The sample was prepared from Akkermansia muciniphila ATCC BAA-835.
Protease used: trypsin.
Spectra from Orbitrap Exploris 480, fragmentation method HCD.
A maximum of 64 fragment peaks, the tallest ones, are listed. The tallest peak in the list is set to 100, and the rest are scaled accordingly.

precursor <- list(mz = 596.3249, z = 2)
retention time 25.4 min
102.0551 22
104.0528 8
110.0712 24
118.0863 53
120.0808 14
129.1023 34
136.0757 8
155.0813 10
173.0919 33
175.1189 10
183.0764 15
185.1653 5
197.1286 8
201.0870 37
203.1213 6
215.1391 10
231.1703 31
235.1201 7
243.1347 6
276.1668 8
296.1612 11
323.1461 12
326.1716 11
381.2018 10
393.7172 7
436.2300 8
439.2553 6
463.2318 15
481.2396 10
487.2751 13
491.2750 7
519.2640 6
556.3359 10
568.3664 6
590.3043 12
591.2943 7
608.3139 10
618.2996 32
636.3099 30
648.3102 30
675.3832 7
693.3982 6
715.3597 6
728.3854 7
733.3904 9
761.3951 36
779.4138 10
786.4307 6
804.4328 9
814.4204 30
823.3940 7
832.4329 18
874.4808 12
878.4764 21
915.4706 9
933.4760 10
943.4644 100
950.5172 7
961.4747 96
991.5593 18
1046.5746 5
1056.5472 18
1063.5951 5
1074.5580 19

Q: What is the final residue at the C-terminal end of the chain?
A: Valine, symbol V.

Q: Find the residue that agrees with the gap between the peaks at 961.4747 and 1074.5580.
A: The residue mass of leucine or isoleucine (L/I) is 113.0841, which matches the gap of 113.0833.

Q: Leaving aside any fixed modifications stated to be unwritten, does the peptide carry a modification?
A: No, none to report.

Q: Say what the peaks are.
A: 118.0863: y(1) +V, 231.1703: y(2) +I, 556.3359: y(5) +PVE, 693.3982: y(6) +H, 878.4764: y(8) +GQ, 991.5593: y(9) +L, 201.0870: b(2) +EA, 636.3099: b(6), 832.4329: b(8) +PV, 961.4747: b(9) +E, 481.2396: b(9) 2+, 1074.5580: b(10) +I, 675.3832: y(6)-H2O, 804.4328: y(7)-NH3, 487.2751: y(9)-H2O 2+, 183.0764: b(2)-H2O, 296.1612: b(3)-H2O, 618.2996: b(6)-H2O, 715.3597: b(7)-H2O, 814.4204: b(8)-H2O, 943.4644: b(9)-H2O, 1056.5472: b(10)-H2O, 102.0551: a(1), 173.0919: a(2), 608.3139: a(6), 933.4760: a(9), 197.1286: internal PV, 215.1391: internal EI-CO, 235.1201: internal HP, 243.1347: internal EI, 323.1461: internal GQH, 326.1716: internal PVE, 436.2300: internal LGQH, 439.2553: internal PVEI, 463.2318: internal HPVE, 110.0712: immonium H

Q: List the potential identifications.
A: EALGQHPVEIV
Confidence: 99%

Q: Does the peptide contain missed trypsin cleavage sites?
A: Zero missed sites.

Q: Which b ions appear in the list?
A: b2, b6, b8, b9 and b10.

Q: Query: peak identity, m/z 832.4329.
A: m/z 832.4329 represents b(8), namely the first 8 residues (EALGQHPV), charge 1+.

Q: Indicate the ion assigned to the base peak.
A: m/z 943.4644 is identified as b(9)-H2O, representing the first 9 residues (EALGQHPVE), charge 1+ after loss of water.